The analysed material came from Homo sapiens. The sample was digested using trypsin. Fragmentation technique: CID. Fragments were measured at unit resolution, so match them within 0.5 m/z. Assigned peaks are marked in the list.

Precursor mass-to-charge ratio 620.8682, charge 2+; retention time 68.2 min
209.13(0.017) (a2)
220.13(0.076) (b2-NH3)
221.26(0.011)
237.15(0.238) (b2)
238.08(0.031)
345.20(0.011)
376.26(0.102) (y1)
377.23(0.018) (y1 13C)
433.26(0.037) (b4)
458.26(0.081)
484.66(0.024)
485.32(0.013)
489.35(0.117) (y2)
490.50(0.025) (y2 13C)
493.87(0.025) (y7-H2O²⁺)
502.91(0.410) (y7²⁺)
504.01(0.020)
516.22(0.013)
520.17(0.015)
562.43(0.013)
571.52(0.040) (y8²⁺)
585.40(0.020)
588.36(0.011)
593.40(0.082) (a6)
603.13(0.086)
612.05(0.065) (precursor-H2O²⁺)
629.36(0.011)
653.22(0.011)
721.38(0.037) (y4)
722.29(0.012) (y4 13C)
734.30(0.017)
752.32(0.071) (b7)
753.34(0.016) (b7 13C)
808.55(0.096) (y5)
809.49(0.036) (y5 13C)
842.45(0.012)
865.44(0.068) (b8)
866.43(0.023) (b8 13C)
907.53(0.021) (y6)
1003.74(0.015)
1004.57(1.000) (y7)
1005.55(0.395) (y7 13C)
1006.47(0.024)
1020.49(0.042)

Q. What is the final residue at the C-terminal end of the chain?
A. K, that is, lysine.

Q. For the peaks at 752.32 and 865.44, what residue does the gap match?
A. The peaks are 113.12 apart, matching leucine or isoleucine (L/I) with residue mass 113.08.

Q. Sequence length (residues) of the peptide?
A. 9 residues in total.

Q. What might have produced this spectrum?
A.
1. VHPVSTMIK[+229.1629], 99%

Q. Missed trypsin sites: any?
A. Missed cleavages: none.